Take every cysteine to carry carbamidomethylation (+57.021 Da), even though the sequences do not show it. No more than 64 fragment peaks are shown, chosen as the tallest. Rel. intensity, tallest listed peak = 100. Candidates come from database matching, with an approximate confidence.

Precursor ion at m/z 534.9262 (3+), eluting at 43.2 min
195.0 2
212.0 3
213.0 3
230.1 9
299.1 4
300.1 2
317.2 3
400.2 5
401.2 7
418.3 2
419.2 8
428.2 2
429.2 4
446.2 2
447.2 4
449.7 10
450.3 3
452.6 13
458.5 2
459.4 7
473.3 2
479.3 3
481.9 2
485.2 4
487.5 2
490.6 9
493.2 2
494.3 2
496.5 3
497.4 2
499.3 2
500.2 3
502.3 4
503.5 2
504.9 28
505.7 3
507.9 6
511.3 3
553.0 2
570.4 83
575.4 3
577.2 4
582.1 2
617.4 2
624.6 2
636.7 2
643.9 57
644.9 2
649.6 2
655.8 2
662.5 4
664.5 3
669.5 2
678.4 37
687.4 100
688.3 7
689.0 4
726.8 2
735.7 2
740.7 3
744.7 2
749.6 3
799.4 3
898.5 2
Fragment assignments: 662.5 is y5, 799.4 is y6, 400.2 is y6^2+, 449.7 is y7^2+, 570.4 is y9^2+, 643.9 is y10^2+, 687.4 is y11^2+, 230.1 is b2, 317.2 is b3, 577.2 is b5, 504.9 is y8-H2O^2+, 678.4 is y11-H2O^2+, 452.6 is y11-H2O^3+, 490.6 is y12-H2O^3+, 212.0 is b2-H2O, 299.1 is b3-H2O, 446.2 is b4-H2O, 447.2 is b4-NH3
Peptide: DNSFLQVHNCIQK 99%
Formula: C68H107N21O22S; Precursor mass error: -3.3 ppm; Bond coverage: 7 of 12; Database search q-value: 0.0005; Precursor neutral mass: 1601.757 Da

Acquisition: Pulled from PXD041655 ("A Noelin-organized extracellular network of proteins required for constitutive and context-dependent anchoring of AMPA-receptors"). Species in the dataset: Mus musculus and Rattus norvegicus. Recorded for this sample: method: Orbitrap Elite, nanoLC-MS/MS, CID top-10, positive; genotype: wild type; treatment: affinity purification with anti-GluA1-4 antibody mix. Cleaved with trypsin. Frag. method: CID. Fragments were measured at unit resolution, so match them within 0.5 m/z.